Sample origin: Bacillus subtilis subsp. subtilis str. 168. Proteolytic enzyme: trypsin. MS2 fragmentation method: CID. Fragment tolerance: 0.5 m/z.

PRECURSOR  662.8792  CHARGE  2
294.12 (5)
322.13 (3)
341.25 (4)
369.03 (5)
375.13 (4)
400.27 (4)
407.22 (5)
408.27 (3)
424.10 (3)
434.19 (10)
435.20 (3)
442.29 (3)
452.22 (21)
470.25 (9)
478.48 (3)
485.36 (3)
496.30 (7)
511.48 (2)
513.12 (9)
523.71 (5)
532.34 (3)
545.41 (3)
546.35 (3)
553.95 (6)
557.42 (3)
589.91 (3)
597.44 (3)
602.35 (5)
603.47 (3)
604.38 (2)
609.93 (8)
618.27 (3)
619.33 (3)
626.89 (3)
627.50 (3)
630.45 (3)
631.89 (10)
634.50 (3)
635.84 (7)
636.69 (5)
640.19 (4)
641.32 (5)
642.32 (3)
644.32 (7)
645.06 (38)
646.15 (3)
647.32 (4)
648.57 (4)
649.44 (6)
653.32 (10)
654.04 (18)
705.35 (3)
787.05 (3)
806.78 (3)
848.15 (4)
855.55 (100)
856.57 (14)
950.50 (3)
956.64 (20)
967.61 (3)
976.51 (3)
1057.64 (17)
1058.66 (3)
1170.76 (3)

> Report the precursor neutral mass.
The value is 1323.744 Da, the product of (m/z − 1.00728) and 2.

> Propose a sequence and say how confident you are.
GPLTTPVGGGIRSL
Est. probability: 0.99

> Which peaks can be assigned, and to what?
a4 (341.25), a5 (442.29), b5-H2O (452.22), b5 (470.25), y5 (545.41), y6 (602.35), y7-H2O (641.32), parent-H2O 2+ (654.04), b8-H2O (705.35), y9 (855.55), y9 iso1 (856.57), b11 (950.50), y10 (956.64), y11 (1057.64), y11 iso1 (1058.66), y12 (1170.76)

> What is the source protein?
Isocitrate dehydrogenase [NADP] (icd, P39126), residues 92 to 105.

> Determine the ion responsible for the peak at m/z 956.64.
At m/z 956.64 the ion is y10, which denotes the last 10 residues (TPVGGGIRSL), charge 1+.